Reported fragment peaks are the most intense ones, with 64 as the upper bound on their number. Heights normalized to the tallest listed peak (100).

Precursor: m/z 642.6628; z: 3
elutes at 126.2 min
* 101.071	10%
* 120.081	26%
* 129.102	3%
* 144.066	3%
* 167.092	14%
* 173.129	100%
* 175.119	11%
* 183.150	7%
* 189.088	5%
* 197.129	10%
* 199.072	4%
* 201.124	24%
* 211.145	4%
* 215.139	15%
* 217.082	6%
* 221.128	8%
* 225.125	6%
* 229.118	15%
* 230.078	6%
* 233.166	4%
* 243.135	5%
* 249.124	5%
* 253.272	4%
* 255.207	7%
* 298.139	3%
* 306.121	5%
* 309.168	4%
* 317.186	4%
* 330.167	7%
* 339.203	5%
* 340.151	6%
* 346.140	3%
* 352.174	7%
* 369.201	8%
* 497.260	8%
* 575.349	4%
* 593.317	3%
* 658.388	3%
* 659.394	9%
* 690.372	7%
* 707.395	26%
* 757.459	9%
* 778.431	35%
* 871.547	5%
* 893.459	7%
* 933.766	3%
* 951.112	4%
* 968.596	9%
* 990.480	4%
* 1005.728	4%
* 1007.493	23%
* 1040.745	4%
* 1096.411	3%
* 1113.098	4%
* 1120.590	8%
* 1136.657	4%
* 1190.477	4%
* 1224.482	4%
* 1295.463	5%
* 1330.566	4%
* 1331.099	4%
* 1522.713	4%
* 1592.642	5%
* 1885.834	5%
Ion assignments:
y1 +R	175.119
y2 +H[+57.0215]	369.201
y3 +Q	497.260
y5 +PI	707.395
y6 +A	778.431
y7 +D	893.459
y8 +N	1007.493
y9 +L	1120.590
b2 +TV	201.124
b3 +E	330.167
y2-NH3	352.174
y4-NH3	593.317
y5-NH3	690.372
y8-NH3	990.480
a2	173.129
int(PI-CO)	183.150
int(DT-CO)	189.088
int(DT-H2O)	199.072
int(PI)	211.145
int(EL-CO)	215.139
int(DT)	217.082
int(TF-CO)	221.128
int(EL-H2O)	225.125
int(VE)	229.118
int(ND)	230.078
int(EL)	243.135
int(TF)	249.124
int(PIQ)	339.203
imm Q	101.071
imm F	120.081
First choice: TVELDTFLNDAPIQH[+57.0215]R (confidence 90%)
Calculated monoisotopic mass: 1924.9643 Da
Bonds covered: 10 of 15
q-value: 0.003
Source protein: Actin-modulator (MGAL_10B002664, A0A8B6D0L8)
Residues: 113-128
Organism: Mytilus galloprovincialis
Observed mass: 1924.967 Da

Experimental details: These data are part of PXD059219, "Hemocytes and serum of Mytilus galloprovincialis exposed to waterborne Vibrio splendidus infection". The analysed material came from Mytilus galloprovincialis. Sample conditions: run type: fraction series; material: hemocytes; tmt mix: 5 control and 5 Vibrio splendidus infected pools; fraction: high pH fraction 2. The enzyme used for digestion was trypsin. The mass spectrometer used for acquisition was LTQ Orbitrap Elite.